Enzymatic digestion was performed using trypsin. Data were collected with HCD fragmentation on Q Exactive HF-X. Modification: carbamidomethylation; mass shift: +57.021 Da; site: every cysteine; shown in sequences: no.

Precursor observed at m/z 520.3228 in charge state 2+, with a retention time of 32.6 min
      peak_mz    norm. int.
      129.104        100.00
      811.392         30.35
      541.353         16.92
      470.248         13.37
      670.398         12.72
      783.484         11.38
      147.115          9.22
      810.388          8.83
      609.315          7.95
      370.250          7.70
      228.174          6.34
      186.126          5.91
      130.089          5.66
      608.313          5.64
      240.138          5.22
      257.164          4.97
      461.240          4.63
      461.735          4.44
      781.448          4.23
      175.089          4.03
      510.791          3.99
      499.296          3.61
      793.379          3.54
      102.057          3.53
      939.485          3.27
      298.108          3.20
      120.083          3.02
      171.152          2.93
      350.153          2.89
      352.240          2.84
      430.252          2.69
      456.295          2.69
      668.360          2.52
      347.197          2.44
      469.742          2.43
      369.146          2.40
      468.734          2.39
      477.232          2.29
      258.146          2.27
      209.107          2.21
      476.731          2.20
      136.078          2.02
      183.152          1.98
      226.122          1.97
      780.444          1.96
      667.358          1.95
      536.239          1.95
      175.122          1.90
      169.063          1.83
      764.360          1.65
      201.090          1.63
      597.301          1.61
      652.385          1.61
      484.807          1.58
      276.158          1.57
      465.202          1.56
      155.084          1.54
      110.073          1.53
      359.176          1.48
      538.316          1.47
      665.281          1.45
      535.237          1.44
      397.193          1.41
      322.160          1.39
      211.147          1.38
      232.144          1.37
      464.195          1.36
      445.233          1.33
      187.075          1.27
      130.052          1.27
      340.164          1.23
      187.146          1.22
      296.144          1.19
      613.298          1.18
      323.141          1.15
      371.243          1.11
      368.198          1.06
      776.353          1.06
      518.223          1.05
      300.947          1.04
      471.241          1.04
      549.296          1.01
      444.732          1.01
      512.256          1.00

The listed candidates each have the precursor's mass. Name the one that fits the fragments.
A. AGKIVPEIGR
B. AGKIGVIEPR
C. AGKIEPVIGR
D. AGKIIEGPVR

It's C: AGKIEPVIGR.

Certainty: very strong, 99%
Marked peaks: Imm-E (102.057), y1 (175.122), y2 (232.144), b3-NH3 (240.138), b3 (257.164), b4-H2O (352.240), b4 (370.250), y8 2+ (456.295), y9 2+ (484.807), b5 (499.296), y5 (541.353), y6-H2O (652.385), y6 (670.398), y7 (783.484)